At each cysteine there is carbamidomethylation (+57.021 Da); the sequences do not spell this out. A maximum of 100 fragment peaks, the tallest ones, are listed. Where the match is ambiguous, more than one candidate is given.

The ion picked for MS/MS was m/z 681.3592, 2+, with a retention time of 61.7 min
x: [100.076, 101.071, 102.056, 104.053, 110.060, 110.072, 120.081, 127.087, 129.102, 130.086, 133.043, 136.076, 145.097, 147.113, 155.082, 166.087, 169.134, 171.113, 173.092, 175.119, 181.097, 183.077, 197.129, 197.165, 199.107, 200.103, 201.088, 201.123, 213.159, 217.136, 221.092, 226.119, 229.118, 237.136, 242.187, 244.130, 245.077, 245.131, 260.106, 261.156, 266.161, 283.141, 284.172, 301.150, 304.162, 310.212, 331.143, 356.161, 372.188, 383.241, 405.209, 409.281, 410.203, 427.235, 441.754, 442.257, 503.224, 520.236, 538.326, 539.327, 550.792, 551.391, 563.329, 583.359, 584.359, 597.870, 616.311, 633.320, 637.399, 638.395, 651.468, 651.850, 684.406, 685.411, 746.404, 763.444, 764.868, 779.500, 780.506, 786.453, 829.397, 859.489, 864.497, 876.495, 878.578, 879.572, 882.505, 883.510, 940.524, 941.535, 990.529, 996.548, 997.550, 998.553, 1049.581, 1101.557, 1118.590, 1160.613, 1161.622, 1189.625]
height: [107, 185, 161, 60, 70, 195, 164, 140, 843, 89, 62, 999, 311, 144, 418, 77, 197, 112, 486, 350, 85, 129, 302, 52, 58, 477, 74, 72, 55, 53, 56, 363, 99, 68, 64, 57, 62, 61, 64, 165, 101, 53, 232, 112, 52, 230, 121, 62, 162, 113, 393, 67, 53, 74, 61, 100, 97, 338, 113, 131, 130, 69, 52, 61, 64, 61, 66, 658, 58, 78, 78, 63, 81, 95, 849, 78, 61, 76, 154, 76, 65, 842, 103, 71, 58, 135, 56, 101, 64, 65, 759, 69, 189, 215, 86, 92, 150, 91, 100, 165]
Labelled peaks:
- y1, 175.119
- y2, 304.162
- y3, 405.209
- y4, 520.236
- y5, 633.320
- y6, 746.404
- y7, 859.489
- y8, 990.529
- y9, 1118.590
- y10, 1189.625
- b2, 173.092
- b3, 244.130
- b4, 372.188
- b5, 503.224
- b6, 616.311
- y9-NH3, 1101.557
- y9-H2O^2, 550.792
- b2-H2O, 155.082
- b3-H2O, 226.119
- a2, 145.097
- AQ internal, 200.103
- LD-CO internal, 201.123
- ML-CO internal, 217.136
- LD internal, 229.118
- ML internal, 245.131
- QM internal, 260.106
- TAQ-H2O internal, 283.141
- TAQ internal, 301.150
- AQM internal, 331.143
- imm. Q, 101.071
- imm. E, 102.056
- imm. M, 104.053
Rank 1: ATAQMLLLDTER (firm)
PTMs: none
Calculated monoisotopic mass: 1360.7021 Da
Precursor error: +1.3 ppm
Intensity explained: 50%
Order taken from the database: A1-T2
Looks chimeric with: EALGQTSLAFVAR (2+), giving b2 201.088, y5 563.329, y7 763.444, y8 864.497, y10 1049.581

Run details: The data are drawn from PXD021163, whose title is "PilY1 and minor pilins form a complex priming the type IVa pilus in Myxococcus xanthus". Sample species: Myxococcus xanthus DK 1622. Recorded for this sample: strain: DK1622 derivative. Proteins were subjected to digestion with trypsin. Data acquired on Q Exactive.